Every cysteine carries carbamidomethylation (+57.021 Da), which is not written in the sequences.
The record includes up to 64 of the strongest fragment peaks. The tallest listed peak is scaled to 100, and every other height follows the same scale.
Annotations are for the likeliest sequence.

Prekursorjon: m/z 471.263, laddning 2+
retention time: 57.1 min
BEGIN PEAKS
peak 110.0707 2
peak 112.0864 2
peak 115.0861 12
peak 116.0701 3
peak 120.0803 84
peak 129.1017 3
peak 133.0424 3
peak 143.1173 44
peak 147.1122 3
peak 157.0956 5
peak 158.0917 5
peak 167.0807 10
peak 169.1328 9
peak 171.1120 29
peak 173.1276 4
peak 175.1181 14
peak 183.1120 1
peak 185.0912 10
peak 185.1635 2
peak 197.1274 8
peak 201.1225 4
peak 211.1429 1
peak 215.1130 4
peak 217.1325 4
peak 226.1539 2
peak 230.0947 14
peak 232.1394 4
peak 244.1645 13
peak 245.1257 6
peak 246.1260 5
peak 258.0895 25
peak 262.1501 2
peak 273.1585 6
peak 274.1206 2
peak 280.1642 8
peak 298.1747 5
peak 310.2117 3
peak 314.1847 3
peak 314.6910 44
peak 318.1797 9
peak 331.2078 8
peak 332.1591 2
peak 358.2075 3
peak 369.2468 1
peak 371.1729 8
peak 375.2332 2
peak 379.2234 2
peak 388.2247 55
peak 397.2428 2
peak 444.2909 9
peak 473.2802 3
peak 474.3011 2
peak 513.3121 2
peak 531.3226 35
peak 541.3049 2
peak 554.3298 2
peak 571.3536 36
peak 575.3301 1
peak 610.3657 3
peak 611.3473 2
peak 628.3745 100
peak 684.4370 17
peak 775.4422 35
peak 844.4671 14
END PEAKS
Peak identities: y1 = 175.1181 | y2 = 262.1501 | y3 = 375.2332 | y4 = 474.3011 | y5 = 571.3536 | y6 = 684.4370 | y7 = 844.4671 | b2 = 258.0895 | b3 = 371.1729 | y1-NH3 = 158.0917 | y2-NH3 = 245.1257 | y3-NH3 = 358.2075 | y5-NH3 = 554.3298 | a2 = 230.0947 | imm(R-NH3) = 112.0864 | imm(C(cam)) = 133.0424
Putative peptide: PCLPVLSR
Est. probability: 0.99
Also possible: -
Explained intensity: 20%
Protein: Importin subunit alpha-7 (KPNA6, O60684)
Measured neutral mass: 940.511 Da
Peptide ends: one end was not made by the enzyme

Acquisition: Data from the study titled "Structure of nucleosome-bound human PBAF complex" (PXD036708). Sample from Homo sapiens. Conditions of this sample: strain: Expi293F; material: purified recombinant PBAF complex bound to acetylated nucleosome; treatment: DSS cross-linking with ADP-BeF3. Cleavage enzyme: trypsin. Instrument: Q Exactive; fragmentation: HCD.